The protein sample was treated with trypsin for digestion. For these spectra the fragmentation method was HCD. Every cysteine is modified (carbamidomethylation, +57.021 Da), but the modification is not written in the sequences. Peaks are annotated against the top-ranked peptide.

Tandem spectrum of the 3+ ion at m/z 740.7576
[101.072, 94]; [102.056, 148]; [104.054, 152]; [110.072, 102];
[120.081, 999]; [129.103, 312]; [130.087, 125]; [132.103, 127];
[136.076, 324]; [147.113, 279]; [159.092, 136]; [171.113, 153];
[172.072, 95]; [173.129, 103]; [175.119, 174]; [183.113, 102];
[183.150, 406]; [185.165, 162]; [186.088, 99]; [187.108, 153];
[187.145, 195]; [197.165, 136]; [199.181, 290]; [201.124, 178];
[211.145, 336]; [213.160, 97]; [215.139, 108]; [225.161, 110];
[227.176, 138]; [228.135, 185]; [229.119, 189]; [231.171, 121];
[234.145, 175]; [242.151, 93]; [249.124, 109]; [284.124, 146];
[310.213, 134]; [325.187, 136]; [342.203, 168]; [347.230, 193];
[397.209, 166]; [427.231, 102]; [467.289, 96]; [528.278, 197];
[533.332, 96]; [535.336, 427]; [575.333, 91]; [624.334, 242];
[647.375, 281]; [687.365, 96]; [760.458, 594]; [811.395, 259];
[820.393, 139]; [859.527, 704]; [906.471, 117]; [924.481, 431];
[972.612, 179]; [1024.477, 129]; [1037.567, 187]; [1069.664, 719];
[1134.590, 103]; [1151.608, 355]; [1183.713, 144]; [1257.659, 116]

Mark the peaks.
- 147.11: y1
- 234.15: y2
- 347.23: y3
- 533.33: y5
- 647.38: y6
- 760.46: y7
- 859.53: y8
- 972.61: y9
- 1069.66: y10
- 535.34: y10^2
- 1183.71: y11
- 171.11: b2
- 242.15: b3
- 427.23: b5
- 528.28: b6
- 811.40: b9
- 924.48: b10
- 1037.57: b11
- 1151.61: b12
- 129.10: y1-H2O
- 130.09: y1-NH3
- 215.14: y4-NH3^2
- 906.47: b10-H2O
- 1134.59: b12-NH3
- 173.13: internal-LS-CO
- 183.11: internal-LS-H2O
- 183.15: internal-PL-CO
- 185.17: internal-LV-CO
- 186.09: internal-GQ
- 187.11: internal-SV
- 199.18: internal-LL-CO
- 201.12: internal-LS
- 211.15: internal-PL
- 213.16: internal-LV
- 227.18: internal-LL
- 228.14: internal-LN
- 284.12: internal-PGE
- 310.21: internal-PLV
- 325.19: internal-LNP
- 397.21: internal-PGEL
- 624.33: internal-PGELLN
- 101.07: imm Q
- 102.06: imm E

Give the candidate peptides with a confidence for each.
LGAGQTPGELLNPLVLNSVLSK
Confidence: 99%
Not ruled out: none

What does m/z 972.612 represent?
m/z 972.612 is identified as y9, representing the last 9 residues (LVLNSVLSK), charge 1+.

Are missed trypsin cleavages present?
None.